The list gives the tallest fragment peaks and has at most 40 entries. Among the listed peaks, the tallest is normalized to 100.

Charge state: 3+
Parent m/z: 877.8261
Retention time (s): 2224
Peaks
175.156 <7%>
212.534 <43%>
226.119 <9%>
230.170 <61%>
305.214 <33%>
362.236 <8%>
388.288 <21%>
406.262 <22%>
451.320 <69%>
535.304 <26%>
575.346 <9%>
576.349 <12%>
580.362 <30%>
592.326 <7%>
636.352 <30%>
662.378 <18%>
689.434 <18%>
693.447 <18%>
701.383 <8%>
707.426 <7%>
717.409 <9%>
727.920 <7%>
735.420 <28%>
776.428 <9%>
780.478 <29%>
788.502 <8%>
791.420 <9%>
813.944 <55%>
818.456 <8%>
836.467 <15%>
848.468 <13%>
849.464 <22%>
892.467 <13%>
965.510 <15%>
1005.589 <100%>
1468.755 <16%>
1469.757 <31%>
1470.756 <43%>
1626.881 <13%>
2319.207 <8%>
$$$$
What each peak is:
ion	m/z
y1 +K(tmtpro)	451.320
y2 +E	580.362
y3 +L	693.447
y4 +S	780.478
y6 +PQ	1005.589
b1 +(tmtpro)-T	406.262
b2 +E	535.304
b3 +T	636.352
b4 +V	735.420
b5 +T	836.467
b6 +E	965.510
b8++ +GK(tmtpro)	727.920
b10 +GD	1626.881
b10++	813.944
b4-H2O	717.409
b5-H2O	818.456
a4	707.426
internal PQ	226.119
internal GK(tmtpro)GD	662.378
whole tag	305.214
Top candidate: (tmtpro)-TETVTEGK(tmtpro)GDPQSLEK(tmtpro) [almost certain]
Mods: a TMTpro tag on the N-terminus, a TMTpro tag on K8 and a TMTpro tag on K16
Elemental formula: C95[13C]21H194N22[15N]6O39
Calculated mass: 2630.4585 Da
Error: -0.8 ppm
Backbone bonds with an ion: 12 of 15
Protein's organism: Rattus norvegicus
Neutral mass: 2630.456 Da

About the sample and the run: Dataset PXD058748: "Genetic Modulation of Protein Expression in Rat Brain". In terms of species, the sample is from Rattus norvegicus. Sample conditions: material: whole brain. Digested with trypsin. Instrument used: Orbitrap Fusion. Fragmentation used: HCD.